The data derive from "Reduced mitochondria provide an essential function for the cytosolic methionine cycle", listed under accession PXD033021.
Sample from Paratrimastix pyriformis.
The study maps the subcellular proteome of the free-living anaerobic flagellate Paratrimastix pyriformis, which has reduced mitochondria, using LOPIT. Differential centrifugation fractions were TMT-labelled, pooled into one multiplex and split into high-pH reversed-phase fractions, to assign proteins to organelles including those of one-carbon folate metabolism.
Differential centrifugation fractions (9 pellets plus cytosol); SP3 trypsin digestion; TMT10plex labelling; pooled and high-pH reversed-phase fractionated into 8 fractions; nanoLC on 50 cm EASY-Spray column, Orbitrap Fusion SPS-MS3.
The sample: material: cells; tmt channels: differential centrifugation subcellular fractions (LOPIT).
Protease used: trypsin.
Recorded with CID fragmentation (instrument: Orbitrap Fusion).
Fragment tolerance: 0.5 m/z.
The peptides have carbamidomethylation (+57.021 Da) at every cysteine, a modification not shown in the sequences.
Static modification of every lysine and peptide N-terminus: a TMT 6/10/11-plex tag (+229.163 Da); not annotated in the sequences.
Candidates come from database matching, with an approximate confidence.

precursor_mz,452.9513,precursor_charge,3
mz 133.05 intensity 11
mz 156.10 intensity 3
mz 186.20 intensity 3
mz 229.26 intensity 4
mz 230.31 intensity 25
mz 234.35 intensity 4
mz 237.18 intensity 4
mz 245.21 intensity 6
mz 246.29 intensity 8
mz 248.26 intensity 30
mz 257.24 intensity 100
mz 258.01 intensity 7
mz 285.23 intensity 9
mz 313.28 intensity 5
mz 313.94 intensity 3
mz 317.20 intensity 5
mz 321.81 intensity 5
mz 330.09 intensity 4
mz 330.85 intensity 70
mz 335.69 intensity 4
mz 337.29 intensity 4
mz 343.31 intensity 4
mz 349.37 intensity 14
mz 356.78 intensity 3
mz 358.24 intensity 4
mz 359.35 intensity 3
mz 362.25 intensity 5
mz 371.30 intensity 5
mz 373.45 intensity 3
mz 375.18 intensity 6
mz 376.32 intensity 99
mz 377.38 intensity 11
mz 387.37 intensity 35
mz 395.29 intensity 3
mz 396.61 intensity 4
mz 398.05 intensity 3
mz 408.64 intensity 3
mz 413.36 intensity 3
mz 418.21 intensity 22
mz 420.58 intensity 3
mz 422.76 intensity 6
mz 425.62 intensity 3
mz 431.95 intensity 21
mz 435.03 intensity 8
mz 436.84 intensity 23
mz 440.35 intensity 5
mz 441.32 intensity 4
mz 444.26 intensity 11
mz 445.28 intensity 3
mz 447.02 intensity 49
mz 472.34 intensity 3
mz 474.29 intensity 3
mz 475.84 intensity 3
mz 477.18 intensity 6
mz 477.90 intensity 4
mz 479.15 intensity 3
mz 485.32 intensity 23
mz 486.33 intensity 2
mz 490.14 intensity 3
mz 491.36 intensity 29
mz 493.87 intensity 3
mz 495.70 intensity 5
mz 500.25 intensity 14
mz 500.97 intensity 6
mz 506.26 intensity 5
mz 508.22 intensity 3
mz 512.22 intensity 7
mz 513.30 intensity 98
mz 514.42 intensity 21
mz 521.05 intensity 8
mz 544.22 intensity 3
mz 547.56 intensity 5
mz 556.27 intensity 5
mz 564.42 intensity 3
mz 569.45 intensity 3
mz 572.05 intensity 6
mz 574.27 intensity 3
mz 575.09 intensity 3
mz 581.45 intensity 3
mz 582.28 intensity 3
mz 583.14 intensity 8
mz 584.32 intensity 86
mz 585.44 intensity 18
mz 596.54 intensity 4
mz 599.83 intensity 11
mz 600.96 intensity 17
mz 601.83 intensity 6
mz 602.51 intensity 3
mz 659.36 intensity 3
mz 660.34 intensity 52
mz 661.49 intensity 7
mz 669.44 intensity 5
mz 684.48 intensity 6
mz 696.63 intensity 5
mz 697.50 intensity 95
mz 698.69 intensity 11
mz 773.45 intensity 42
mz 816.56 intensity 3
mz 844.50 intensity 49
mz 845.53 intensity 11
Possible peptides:
  SPAVLFHK (0.99)
Mods: only the fixed ones
Elemental formula: C59[13C]8H107N13[15N]2O14
Error: -0.8 ppm
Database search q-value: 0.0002
Protein match: Actin-binding protein F (PAPYR_115, A0ABQ8UXR4)
Protein's organism: Paratrimastix pyriformis
Neutral mass: 1355.832 Da
Order not shown by the fragments: P2-A3
Peak annotations: 257.24: y2++ | 317.20: b1 | 330.85: y3++ | 349.37: b5++ | 376.32: y1 | 377.38: y1 isotope | 387.37: y4++ | 436.84: y5++ | 447.02: precursor-H2O+++ | 485.32: b3 | 486.33: b3 isotope | 491.36: b7++ | 513.30: y2 | 514.42: y2 isotope | 521.05: y7++ | 584.32: b4 | 585.44: b4 isotope | 660.34: y3 | 661.49: y3 isotope | 697.50: b5 | 698.69: b5 isotope | 773.45: y4 | 844.50: b6 | 845.53: b6 isotope